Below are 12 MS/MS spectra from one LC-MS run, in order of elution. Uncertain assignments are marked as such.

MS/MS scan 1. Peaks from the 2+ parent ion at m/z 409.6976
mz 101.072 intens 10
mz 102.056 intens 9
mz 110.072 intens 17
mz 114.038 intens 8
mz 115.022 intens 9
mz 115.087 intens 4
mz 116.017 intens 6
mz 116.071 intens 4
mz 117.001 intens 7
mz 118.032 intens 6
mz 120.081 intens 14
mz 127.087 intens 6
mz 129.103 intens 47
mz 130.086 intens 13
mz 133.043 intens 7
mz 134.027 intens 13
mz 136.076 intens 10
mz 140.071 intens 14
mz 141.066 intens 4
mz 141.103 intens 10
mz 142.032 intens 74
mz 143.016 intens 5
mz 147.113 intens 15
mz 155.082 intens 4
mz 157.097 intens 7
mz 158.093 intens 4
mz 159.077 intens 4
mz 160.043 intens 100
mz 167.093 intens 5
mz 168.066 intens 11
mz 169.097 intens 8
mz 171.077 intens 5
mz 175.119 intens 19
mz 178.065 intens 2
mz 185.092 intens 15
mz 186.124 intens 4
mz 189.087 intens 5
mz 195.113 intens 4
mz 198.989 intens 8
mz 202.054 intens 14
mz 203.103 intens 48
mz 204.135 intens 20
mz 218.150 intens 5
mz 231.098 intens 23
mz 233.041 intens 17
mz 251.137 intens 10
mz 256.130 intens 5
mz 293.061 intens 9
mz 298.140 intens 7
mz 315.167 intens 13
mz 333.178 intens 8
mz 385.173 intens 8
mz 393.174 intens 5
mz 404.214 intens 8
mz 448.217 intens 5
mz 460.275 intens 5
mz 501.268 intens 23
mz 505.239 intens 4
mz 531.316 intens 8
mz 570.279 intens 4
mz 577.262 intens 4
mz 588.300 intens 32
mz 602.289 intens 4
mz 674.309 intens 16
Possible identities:
- TESPAEGK [very strong]
Peak annotations: {"147.113": "y(1)", "204.135": "y(2)", "333.178": "y(3)", "404.214": "y(4)", "501.268": "y(5)", "251.137": "y(5)²⁺", "588.300": "y(6)", "231.098": "b(2)", "129.103": "y(1)-H2O", "130.086": "y(1)-NH3", "186.124": "y(2)-H2O", "315.167": "y(3)-H2O", "203.103": "a(2)", "256.130": "internal-SPA", "298.140": "internal-PAE", "385.173": "internal-ESPA", "102.056": "immonium E"}

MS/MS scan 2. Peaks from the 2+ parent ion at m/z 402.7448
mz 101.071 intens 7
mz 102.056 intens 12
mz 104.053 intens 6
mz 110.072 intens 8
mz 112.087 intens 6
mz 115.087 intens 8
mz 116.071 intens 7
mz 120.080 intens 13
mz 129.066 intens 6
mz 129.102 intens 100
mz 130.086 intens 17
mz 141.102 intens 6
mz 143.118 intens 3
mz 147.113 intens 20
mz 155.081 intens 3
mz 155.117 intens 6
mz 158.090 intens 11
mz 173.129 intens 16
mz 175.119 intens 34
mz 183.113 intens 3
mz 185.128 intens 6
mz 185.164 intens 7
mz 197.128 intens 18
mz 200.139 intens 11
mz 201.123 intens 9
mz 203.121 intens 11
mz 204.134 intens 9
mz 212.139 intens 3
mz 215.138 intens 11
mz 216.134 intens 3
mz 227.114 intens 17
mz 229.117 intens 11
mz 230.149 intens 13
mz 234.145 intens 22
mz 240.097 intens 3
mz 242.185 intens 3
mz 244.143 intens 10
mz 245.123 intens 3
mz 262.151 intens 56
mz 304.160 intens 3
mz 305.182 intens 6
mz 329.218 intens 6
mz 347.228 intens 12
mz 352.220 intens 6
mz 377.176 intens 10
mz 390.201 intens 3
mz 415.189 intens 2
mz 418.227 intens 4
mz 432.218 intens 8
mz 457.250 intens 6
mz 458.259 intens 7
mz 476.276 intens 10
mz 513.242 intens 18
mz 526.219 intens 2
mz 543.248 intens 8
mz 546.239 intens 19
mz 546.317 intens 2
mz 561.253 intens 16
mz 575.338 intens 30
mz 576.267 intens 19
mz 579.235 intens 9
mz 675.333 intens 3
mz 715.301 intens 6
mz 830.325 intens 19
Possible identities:
- TKVEISK [very strong]
From protein: Bifunctional glutamate/proline--tRNA ligase (Eprs1, Q8CGC7)
Peak annotations: {"147.113": "y(1)", "234.145": "y(2)", "347.228": "y(3)", "575.338": "y(5)", "352.220": "y(6)²⁺", "230.149": "b(2)", "329.218": "b(3)", "458.259": "b(4)", "129.102": "y(1)-H2O", "130.086": "y(1)-NH3", "216.134": "y(2)-H2O", "212.139": "b(2)-H2O", "102.056": "immonium E"}

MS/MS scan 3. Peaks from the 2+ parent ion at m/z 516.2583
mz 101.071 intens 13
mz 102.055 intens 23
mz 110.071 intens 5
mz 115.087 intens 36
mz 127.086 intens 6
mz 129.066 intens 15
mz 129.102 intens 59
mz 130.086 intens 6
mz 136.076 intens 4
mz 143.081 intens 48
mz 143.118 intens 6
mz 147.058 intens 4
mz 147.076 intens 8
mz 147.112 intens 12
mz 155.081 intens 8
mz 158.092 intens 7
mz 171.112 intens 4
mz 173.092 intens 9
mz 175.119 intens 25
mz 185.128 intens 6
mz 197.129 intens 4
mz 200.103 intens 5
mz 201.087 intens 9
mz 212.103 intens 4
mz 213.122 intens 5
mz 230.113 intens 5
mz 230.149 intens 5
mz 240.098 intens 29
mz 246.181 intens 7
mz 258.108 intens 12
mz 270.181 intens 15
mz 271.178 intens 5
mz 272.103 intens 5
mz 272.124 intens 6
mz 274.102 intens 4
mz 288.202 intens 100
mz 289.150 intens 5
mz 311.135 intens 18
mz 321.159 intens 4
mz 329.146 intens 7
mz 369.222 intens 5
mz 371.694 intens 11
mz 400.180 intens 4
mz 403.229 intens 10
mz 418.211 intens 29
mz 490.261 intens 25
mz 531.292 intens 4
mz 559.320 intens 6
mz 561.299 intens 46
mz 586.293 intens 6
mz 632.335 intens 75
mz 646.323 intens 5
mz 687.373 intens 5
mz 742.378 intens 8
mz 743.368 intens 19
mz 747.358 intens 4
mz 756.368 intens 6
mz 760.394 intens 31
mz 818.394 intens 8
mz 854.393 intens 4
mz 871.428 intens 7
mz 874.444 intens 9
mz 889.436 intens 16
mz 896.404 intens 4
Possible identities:
- AAEQAASDLR [very strong]
From protein: Myosin-14 (Myh14, Q6URW6)
Peak annotations: {"175.119": "y(1)", "288.202": "y(2)", "403.229": "y(3)", "490.261": "y(4)", "561.299": "y(5)", "632.335": "y(6)", "760.394": "y(7)", "889.436": "y(8)", "143.081": "b(2)", "272.124": "b(3)", "400.180": "b(4)", "158.092": "y(1)-NH3", "271.178": "y(2)-NH3", "742.378": "y(7)-H2O", "743.368": "y(7)-NH3", "371.694": "y(7)-H2O²⁺", "871.428": "y(8)-H2O", "115.087": "a(2)", "173.092": "internal-AE-CO", "200.103": "internal-QA", "201.087": "internal-AE", "212.103": "internal-AAS-H2O", "230.113": "internal-AAS", "240.098": "internal-EQ-H2O", "258.108": "internal-EQ", "274.102": "internal-ASD", "311.135": "internal-AEQ-H2O", "329.146": "internal-AEQ", "101.071": "immonium Q", "102.055": "immonium E"}

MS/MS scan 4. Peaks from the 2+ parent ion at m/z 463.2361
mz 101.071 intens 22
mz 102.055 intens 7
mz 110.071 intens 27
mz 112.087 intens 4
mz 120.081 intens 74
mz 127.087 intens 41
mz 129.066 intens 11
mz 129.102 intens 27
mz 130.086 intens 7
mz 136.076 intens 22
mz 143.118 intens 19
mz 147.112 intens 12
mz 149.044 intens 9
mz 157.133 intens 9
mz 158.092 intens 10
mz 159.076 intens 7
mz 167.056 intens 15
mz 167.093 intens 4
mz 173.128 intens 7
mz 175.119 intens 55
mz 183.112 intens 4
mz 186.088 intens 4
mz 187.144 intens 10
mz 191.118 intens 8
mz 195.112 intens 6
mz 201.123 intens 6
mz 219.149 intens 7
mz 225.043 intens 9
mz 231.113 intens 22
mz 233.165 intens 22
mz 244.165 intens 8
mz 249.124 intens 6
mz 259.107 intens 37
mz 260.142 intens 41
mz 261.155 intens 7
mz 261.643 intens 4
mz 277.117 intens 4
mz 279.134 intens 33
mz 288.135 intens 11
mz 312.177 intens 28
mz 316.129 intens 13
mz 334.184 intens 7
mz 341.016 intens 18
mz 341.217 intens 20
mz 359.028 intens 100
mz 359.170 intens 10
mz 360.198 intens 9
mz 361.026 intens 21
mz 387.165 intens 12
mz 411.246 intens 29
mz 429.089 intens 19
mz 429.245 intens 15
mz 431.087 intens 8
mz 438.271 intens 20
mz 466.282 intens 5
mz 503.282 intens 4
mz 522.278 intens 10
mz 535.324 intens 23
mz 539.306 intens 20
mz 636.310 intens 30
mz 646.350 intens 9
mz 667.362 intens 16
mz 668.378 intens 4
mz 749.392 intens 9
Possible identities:
- [-17.0265]-QFGAQVHR [very strong]
From protein: N-acylneuraminate cytidylyltransferase (Cmas, Q99KK2)
Peak annotations: {"175.119": "y(1)", "312.177": "y(2)", "411.246": "y(3)", "539.306": "y(4)", "667.362": "y(6)", "334.184": "y(6)²⁺", "259.107": "b(2)", "316.129": "b(3)", "387.165": "b(4)", "158.092": "y(1)-NH3", "522.278": "y(4)-NH3", "261.643": "y(4)-NH3²⁺", "231.113": "a(2)", "288.135": "a(3)", "359.170": "a(4)", "101.071": "immonium Q", "110.071": "immonium H", "112.087": "immonium R-NH3", "120.081": "immonium F"}

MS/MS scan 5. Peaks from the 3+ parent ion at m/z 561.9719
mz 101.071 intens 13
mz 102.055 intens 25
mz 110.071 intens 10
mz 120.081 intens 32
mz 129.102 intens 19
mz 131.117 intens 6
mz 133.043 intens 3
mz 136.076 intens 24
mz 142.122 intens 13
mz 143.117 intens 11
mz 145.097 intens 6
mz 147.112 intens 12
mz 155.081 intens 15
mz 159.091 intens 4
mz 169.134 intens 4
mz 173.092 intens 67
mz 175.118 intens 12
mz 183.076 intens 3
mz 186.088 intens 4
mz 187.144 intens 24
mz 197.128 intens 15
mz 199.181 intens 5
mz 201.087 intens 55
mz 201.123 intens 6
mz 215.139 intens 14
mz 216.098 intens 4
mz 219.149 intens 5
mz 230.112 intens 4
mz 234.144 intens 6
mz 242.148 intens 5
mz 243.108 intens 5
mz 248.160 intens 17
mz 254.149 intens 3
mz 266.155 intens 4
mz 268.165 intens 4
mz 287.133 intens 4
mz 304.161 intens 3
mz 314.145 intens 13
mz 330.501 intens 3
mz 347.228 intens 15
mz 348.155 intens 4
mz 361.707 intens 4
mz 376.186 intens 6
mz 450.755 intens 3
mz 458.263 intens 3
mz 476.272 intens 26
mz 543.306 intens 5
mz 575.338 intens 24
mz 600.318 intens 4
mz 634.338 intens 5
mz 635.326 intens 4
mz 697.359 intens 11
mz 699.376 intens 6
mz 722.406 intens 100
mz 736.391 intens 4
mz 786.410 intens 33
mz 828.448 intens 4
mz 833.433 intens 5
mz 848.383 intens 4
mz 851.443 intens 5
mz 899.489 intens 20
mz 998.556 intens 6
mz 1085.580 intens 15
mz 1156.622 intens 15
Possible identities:
- ITANQASVISHQSLSK [very strong]
From protein: Hepatocyte nuclear factor 4-gamma (Hnf4g, Q9WUU6)
Peak annotations: {"147.112": "y(1)", "234.144": "y(2)", "347.228": "y(3)", "699.376": "y(6)", "786.410": "y(7)", "899.489": "y(8)", "998.556": "y(9)", "1085.580": "y(10)", "543.306": "y(10)²⁺", "1156.622": "y(11)", "215.139": "b(2)", "129.102": "y(1)-H2O", "634.338": "y(12)-NH3²⁺", "197.128": "b(2)-H2O", "268.165": "b(3)-H2O", "187.144": "a(2)", "287.133": "internal-TAN", "314.145": "internal-ANQ", "101.071": "immonium Q", "110.071": "immonium H"}

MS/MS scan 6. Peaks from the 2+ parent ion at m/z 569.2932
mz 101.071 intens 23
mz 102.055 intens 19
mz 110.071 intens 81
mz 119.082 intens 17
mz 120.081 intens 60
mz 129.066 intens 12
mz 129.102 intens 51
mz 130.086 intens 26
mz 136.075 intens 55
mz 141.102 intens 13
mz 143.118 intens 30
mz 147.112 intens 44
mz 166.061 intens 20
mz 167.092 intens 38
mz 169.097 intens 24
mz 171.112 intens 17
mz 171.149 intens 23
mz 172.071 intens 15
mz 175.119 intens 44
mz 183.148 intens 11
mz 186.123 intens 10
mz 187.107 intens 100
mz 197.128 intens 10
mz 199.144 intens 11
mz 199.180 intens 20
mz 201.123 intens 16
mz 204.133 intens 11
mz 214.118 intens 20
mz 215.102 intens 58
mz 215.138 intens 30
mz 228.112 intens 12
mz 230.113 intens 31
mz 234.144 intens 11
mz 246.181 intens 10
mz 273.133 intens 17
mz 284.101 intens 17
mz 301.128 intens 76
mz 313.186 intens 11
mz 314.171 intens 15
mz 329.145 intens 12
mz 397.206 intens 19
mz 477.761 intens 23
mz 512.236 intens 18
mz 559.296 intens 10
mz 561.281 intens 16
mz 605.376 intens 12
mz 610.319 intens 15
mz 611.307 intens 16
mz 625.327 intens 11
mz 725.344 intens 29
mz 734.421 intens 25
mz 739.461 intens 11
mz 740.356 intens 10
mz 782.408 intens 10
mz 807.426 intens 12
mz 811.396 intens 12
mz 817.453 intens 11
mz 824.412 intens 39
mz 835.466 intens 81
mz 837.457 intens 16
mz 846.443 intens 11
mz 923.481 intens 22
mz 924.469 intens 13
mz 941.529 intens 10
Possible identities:
- DVVVNVDYSK [very strong]
From protein: Solute carrier family 12 member 2 (Slc12a2, P55012)
Peak annotations: {"147.112": "y(1)", "234.144": "y(2)", "397.206": "y(3)", "512.236": "y(4)", "611.307": "y(5)", "725.344": "y(6)", "824.412": "y(7)", "923.481": "y(8)", "215.102": "b(2)", "314.171": "b(3)", "129.102": "y(1)-H2O", "130.086": "y(1)-NH3", "187.107": "a(2)", "313.186": "internal-VVN", "329.145": "internal-NVD", "136.075": "immonium Y"}

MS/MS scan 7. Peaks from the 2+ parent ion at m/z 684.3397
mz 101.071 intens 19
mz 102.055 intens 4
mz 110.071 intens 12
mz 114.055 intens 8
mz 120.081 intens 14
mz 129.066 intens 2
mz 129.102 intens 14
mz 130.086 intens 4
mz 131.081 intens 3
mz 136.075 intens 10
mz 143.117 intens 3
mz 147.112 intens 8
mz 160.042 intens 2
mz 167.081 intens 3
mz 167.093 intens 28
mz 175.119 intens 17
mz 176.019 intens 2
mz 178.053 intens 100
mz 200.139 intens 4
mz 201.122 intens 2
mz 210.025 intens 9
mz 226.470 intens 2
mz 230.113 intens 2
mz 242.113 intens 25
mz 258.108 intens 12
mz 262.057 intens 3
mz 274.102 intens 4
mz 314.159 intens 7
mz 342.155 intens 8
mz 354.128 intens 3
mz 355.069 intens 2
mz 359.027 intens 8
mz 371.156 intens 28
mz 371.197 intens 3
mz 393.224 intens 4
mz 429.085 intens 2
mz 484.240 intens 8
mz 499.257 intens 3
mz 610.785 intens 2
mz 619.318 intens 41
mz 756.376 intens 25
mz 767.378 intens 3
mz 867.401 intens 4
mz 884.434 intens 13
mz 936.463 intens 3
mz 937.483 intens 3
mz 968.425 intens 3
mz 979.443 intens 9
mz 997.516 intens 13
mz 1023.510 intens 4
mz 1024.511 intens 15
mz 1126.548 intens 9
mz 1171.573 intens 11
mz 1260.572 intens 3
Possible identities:
- [+42.0106]-AQELQHPEFAR [very strong]
From protein: Scinderin (Scin, Q60604)
Peak annotations: {"175.119": "y(1)", "393.224": "y(3)", "619.318": "y(5)", "756.376": "y(6)", "884.434": "y(7)", "997.516": "y(8)", "114.055": "b(1)", "242.113": "b(2)", "371.156": "b(3)", "484.240": "b(4)", "867.401": "y(7)-NH3", "354.128": "b(3)-NH3", "230.113": "internal-QE-CO", "258.108": "internal-QE", "101.071": "immonium Q", "102.055": "immonium E", "110.071": "immonium H", "120.081": "immonium F"}

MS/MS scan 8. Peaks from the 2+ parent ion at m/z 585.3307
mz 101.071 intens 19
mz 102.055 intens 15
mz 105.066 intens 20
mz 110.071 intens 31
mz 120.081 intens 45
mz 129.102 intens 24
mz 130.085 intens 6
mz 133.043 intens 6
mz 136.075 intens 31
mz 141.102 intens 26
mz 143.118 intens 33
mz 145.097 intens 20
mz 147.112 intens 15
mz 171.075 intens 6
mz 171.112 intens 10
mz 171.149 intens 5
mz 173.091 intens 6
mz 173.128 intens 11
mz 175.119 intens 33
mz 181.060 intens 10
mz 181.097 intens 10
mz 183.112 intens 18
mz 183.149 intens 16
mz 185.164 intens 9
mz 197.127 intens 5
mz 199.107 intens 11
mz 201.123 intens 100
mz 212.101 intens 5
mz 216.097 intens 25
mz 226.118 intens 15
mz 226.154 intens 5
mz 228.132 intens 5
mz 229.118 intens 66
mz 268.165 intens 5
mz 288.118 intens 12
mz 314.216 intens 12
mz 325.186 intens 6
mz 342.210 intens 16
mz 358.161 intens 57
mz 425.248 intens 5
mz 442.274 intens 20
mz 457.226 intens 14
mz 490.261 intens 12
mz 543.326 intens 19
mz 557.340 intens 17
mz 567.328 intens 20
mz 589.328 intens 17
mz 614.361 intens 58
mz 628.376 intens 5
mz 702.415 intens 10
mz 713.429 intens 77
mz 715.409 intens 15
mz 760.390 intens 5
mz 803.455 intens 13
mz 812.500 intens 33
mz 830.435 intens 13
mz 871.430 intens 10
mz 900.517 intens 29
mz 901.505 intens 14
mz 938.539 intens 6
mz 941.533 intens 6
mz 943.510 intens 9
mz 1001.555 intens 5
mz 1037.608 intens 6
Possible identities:
- DLEVVATPVAR [very strong]
From protein: Large ribosomal subunit protein mL65 (Mrps30, Q9D0G0)
Peak annotations: {"175.119": "y(1)", "442.274": "y(4)", "543.326": "y(5)", "614.361": "y(6)", "713.429": "y(7)", "812.500": "y(8)", "941.533": "y(9)", "229.118": "b(2)", "358.161": "b(3)", "457.226": "b(4)", "425.248": "y(4)-NH3", "1037.608": "y(10)-NH3", "201.123": "a(2)", "143.118": "internal-VA-CO", "145.097": "internal-AT-CO", "171.112": "internal-VA", "173.091": "internal-AT", "181.097": "internal-TP-H2O", "197.127": "internal-PV", "199.107": "internal-TP", "268.165": "internal-PVA", "102.055": "immonium E"}
Looks chimeric with: LDIDSAPITAR (2+), giving y(5) 557.340, y(6) 628.376, y(7) 715.409, y(8) 830.435

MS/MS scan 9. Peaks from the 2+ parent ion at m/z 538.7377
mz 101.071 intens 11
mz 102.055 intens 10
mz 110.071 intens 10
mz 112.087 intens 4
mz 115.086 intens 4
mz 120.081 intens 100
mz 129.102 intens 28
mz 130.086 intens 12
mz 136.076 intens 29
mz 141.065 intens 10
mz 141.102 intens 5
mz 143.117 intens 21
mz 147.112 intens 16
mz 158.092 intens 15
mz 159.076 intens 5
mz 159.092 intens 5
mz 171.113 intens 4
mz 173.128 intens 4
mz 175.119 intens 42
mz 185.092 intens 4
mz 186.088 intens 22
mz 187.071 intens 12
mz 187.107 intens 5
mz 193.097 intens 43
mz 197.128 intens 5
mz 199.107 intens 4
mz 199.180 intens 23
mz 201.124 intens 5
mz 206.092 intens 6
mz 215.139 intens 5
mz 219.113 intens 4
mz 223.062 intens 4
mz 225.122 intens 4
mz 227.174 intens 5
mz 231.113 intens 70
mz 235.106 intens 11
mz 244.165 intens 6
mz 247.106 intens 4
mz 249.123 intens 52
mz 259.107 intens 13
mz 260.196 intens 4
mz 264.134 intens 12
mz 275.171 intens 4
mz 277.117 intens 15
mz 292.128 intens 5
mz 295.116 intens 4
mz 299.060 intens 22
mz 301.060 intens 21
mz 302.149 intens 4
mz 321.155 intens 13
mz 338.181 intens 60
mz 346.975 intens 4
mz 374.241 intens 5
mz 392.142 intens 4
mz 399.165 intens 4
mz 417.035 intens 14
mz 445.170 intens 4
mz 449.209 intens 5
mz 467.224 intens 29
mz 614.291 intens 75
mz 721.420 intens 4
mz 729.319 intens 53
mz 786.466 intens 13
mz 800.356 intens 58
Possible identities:
- EFADFEYR [very strong]
From protein: Protein LSM14 homolog A (Lsm14a, Q8K2F8)
Peak annotations: {"175.119": "y(1)", "338.181": "y(2)", "467.224": "y(3)", "614.291": "y(4)", "729.319": "y(5)", "800.356": "y(6)", "277.117": "b(2)", "158.092": "y(1)-NH3", "321.155": "y(2)-NH3", "449.209": "y(3)-H2O", "259.107": "b(2)-H2O", "445.170": "b(4)-H2O", "102.055": "a(1)", "249.123": "a(2)", "159.076": "internal-AD-CO", "187.071": "internal-AD", "219.113": "internal-FA", "392.142": "internal-DFE", "112.087": "immonium R-NH3", "120.081": "immonium F", "136.076": "immonium Y"}

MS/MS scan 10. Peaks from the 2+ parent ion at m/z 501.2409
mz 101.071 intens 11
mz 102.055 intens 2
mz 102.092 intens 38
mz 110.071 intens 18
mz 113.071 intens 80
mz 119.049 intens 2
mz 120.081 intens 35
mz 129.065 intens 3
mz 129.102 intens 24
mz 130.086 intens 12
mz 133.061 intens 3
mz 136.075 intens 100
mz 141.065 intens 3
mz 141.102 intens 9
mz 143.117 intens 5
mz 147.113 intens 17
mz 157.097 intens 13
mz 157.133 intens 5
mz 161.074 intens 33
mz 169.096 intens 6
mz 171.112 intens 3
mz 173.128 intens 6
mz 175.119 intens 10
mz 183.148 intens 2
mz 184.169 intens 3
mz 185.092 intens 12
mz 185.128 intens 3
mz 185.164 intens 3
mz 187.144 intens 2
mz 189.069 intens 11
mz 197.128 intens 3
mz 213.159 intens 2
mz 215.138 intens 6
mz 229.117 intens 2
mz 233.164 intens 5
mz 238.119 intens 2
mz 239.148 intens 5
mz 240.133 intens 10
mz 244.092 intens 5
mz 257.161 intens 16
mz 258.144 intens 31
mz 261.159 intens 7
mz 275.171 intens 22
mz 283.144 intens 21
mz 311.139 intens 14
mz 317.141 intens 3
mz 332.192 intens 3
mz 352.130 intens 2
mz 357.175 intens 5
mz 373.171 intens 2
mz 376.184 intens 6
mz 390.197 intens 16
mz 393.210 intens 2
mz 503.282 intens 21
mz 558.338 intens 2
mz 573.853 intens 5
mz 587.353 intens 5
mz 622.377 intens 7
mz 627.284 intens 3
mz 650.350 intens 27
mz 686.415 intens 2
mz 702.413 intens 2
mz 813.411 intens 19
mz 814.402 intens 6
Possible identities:
- GMYFLDQK [very strong]
From protein: Unconventional myosin-VIIb (Myo7b, Q99MZ6)
Peak annotations: {"147.113": "y(1)", "275.171": "y(2)", "390.197": "y(3)", "503.282": "y(4)", "650.350": "y(5)", "813.411": "y(6)", "189.069": "b(2)", "352.130": "b(3)", "129.102": "y(1)-H2O", "130.086": "y(1)-NH3", "257.161": "y(2)-H2O", "258.144": "y(2)-NH3", "373.171": "y(3)-NH3", "161.074": "a(2)", "229.117": "internal-LD", "233.164": "internal-FL-CO", "244.092": "internal-DQ", "261.159": "internal-FL", "283.144": "internal-YF-CO", "311.139": "internal-YF", "357.175": "internal-LDQ", "376.184": "internal-FLD", "101.071": "immonium Q", "120.081": "immonium F", "136.075": "immonium Y"}

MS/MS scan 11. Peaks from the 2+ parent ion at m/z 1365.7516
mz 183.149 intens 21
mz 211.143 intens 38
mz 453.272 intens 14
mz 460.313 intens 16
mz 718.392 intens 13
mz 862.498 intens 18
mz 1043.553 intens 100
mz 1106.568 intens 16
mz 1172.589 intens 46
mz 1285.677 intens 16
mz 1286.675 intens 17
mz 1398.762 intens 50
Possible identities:
- PLLEGPVGVEDLILLEPLDEESLIK [strong]
From protein: Unconventional myosin-Ia (Myo1a, O88329)
Peak annotations: {"460.313": "y(4)", "718.392": "y(6)", "1043.553": "y(9)", "1172.589": "y(10)", "1285.677": "y(11)", "1398.762": "y(12)", "211.143": "b(2)", "453.272": "b(4)", "862.498": "b(9)", "1106.568": "b(11)", "183.149": "a(2)", "1286.675": "y(11)+i"}

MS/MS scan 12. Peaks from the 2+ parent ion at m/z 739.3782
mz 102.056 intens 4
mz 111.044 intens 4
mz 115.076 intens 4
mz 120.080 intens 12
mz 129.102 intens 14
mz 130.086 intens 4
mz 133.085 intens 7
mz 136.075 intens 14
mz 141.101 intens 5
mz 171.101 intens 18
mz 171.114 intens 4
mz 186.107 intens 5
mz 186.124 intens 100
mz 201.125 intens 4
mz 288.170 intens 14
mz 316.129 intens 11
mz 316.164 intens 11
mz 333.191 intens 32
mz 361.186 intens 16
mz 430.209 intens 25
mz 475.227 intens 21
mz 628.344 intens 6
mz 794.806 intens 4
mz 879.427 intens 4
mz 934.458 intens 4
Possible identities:
- KGFLAC[+57.0215]HLAM[+15.9949]WK [weak]
Peak annotations: {"186.124": "b(2)", "333.191": "b(3)", "129.102": "y(1)-H2O", "130.086": "y(1)-NH3", "316.164": "b(3)-NH3", "120.080": "immonium F"}

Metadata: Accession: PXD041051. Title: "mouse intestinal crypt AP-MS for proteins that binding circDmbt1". The specimen is from Mus musculus. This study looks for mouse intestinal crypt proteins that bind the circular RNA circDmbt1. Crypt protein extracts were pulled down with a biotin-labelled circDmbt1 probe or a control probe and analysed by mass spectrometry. Sample conditions: material: intestinal crypt protein extract; treatment: control RNA probe pull-down; extract: biotin RNA probe pull-down eluate. Digestion was done with trypsin. Fragmentation: HCD; instrument: Q Exactive.